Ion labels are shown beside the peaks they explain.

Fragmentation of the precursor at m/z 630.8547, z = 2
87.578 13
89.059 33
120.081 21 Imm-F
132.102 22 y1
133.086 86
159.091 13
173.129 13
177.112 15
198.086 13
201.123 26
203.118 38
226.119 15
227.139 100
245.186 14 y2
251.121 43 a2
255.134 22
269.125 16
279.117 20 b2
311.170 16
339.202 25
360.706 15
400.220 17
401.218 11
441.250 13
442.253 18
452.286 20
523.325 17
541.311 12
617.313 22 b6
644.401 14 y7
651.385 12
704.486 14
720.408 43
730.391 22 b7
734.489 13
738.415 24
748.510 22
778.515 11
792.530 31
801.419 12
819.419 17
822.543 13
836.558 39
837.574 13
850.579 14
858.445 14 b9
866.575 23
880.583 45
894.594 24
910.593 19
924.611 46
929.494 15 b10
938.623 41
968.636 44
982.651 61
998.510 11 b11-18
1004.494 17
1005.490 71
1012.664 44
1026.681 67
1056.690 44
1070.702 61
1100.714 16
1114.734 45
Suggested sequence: FMPAGLIAGASLL
Confidence: strong
Elemental formula: C59H97N13O15S
Matched intensity: 13%
Bond coverage: 7 of 12
Protein match: Transmembrane protein 14C (TMEM14C, Q9P0S9)
Residues: 86-98
Taxon: Homo sapiens
Observed mass: 1259.695 Da
Cleavage: one end was not made by the enzyme
Order not shown by the fragments: F1-M2, P3-L6, A8-G9

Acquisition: The biological source of the sample is Homo sapiens. The sample: strain: HEK293T; material: cells; genotype: overexpression of FLAG-tagged LARS; extract: anti-FLAG affinity purification, in-gel digest of LARS band. The sample was digested using trypsin. Run on Orbitrap Eclipse.